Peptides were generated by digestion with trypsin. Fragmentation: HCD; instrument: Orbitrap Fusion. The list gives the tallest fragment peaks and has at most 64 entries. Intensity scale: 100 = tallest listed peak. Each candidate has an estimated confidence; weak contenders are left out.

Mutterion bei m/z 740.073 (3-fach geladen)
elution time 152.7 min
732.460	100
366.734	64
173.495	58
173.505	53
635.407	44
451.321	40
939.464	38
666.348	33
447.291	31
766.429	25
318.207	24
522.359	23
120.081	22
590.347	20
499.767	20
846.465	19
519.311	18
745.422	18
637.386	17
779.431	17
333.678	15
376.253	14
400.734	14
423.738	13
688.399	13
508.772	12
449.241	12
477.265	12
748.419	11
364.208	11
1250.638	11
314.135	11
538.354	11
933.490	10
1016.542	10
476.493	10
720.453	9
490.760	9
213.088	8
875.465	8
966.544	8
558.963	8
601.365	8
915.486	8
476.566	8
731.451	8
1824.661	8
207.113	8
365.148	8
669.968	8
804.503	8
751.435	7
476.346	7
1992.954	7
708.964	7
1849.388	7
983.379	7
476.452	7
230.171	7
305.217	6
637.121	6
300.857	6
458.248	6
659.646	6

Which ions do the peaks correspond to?
y1 +K(tmtpro) (451.32), y2 +S (538.35), y3 +P (635.41), y3++ (318.21), y4 +P (732.46), y4++ (366.73), y14+++ (558.96), b1 +(tmtpro)-A (376.25), b2 +A (447.29), b4 +PG (601.37), b5 +S (688.40), b6 +G (745.42), b7 +T (846.47), b8-H2O (915.49), b9-H2O (1016.54), b11-H2O (1250.64), imm F (120.08), cleaved tag (305.22)

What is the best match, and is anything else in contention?
(tmtpro)-AAPGSGTSTFSFAPPSK(tmtpro) (prob. 0.99)
Probably mixed in: (tmtpro)-DVM(ox)IC(cam)PDTSLEDAK(tmtpro) [z=3] - b2 (519.31), y2 (522.36), y3 (637.39), b3 (666.35), y4 (766.43), b4 (779.43), b5 (939.46), y6 (966.54)